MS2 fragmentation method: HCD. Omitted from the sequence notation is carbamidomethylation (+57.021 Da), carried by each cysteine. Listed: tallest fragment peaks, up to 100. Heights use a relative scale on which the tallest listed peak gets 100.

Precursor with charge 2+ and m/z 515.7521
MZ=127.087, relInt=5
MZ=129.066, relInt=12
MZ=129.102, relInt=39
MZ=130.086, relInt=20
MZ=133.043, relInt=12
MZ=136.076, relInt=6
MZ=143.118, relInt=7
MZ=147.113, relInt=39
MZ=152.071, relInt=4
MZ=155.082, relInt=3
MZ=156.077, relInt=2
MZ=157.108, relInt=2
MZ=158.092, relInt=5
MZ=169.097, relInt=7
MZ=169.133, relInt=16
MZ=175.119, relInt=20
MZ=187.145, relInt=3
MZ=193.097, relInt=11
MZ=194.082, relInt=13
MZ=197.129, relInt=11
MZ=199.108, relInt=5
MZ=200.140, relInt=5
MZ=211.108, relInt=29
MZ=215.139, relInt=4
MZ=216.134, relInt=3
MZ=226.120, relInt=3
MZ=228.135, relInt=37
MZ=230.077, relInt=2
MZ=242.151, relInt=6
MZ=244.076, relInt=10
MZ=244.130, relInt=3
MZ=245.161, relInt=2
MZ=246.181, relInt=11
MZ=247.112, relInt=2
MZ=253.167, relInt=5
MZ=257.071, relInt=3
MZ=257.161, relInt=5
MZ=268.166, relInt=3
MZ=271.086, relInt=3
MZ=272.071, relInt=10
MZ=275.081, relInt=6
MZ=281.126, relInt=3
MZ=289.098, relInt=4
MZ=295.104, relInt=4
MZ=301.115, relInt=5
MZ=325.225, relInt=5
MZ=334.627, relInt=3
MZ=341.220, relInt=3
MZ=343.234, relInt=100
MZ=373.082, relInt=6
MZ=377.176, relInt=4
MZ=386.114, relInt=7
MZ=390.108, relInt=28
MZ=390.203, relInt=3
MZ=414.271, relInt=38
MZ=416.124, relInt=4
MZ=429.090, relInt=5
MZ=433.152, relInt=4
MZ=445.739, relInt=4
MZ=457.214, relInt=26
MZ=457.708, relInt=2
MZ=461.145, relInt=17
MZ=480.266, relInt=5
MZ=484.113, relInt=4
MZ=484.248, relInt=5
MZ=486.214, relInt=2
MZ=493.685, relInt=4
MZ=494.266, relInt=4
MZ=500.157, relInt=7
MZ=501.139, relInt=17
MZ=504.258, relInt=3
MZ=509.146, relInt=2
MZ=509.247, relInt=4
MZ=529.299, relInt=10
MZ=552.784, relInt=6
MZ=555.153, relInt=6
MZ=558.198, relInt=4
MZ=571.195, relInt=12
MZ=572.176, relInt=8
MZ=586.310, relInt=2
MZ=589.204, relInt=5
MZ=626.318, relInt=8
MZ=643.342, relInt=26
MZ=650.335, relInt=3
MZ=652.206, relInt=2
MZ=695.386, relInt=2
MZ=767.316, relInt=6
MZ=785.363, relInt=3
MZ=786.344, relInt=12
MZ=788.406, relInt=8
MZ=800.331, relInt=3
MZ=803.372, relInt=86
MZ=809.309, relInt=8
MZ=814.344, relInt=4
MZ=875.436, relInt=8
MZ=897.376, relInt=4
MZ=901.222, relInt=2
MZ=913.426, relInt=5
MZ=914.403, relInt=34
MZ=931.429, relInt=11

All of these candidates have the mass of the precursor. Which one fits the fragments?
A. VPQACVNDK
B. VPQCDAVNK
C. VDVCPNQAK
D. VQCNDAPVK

Chosen: D (VQCNDAPVK). Matched ions (b and y): 3 for A, 4 for B, 2 for C and 9 for D.

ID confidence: high, 99%
What each peak is: 343.23: y3, 803.37: y7, 129.10: y1-H2O, 147.11: y1, 414.27: y4, 228.14: b2, 914.40: y8-NH3, 211.11: b2-NH3, 390.11: CND internal, 643.34: y6, 457.21: y8-H2O²⁺, 130.09: y1-NH3, 461.15: CNDA internal, 169.13: PV-CO internal, 786.34: y7-NH3, 133.04: Imm-C(cam), 246.18: y2, 197.13: PV internal, 931.43: y8, 529.30: y5, 626.32: y6-NH3, 169.10: AP internal, 275.08: CN internal, 767.32: b7-H2O, 200.14: a2, 325.23: y3-H2O, 913.43: y8-H2O, 301.12: NDA internal, 289.10: QC internal, 268.17: APV internal, 785.36: y7-H2O, 457.71: y8-NH3²⁺, 230.08: ND internal